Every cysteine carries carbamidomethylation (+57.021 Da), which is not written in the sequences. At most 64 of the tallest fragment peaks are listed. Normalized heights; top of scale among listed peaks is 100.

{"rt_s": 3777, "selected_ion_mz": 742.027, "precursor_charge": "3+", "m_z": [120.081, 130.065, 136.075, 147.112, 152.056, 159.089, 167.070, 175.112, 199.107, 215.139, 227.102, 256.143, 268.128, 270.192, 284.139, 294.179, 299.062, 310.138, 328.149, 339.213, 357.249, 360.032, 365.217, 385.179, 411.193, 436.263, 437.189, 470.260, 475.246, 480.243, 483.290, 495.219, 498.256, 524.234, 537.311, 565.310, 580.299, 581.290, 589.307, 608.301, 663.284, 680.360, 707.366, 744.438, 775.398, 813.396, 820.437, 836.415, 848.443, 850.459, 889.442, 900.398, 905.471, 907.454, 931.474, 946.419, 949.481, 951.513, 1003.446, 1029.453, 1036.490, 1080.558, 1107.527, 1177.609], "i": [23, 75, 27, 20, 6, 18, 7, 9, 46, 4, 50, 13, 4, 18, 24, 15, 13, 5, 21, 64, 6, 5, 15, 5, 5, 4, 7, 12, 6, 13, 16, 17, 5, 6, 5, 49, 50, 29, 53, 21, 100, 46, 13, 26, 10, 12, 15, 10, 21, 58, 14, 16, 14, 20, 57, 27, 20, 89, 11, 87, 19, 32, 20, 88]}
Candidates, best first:
1. RLS[Phospho]PEPWTPETGLVTDAFK 0.99
PTMs: phosphorylation on S3 | Calculated mass: 2223.0613 Da | Share of listed intensity explained: 69% | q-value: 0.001 | Measured neutral mass: 2223.059 Da | Termini: one end was not made by the enzyme | Order not shown by the fragments: R1-L2, P4-E5, P6-W7, G12-L13
Interpreted peaks: 120.081 imm F, 147.112 y1, 159.089 imm W, 199.107 internal TP, 227.102 internal PE, 256.143 internal PW-CO, 270.192 b2, 284.139 internal PW, 294.179 y2, 310.138 internal TPE-H2O, 328.149 internal TPE, 339.213 b3-H3PO4, 365.217 y3, 436.263 b4-H3PO4, 437.189 b3, 475.246 b8-H3PO4(2+), 480.243 y4, 498.256 internal PETGL, 524.234 b8(2+), 565.310 b5-H3PO4, 580.299 y11-H2O(2+), 581.290 y5, 589.307 y11(2+), 663.284 b5, 680.360 y6, 848.443 b7-H3PO4, 850.459 y8, 946.419 b7, 949.481 b8-H3PO4, 951.513 y9, 1029.453 b8-H2O, 1080.558 y10, 1177.609 y11

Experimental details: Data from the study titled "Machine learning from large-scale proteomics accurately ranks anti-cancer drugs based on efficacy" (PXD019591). Sample origin: Homo sapiens. Sample details: material: cancer cell line. The proteins had been digested by trypsin. Spectrometer: Q Exactive Plus.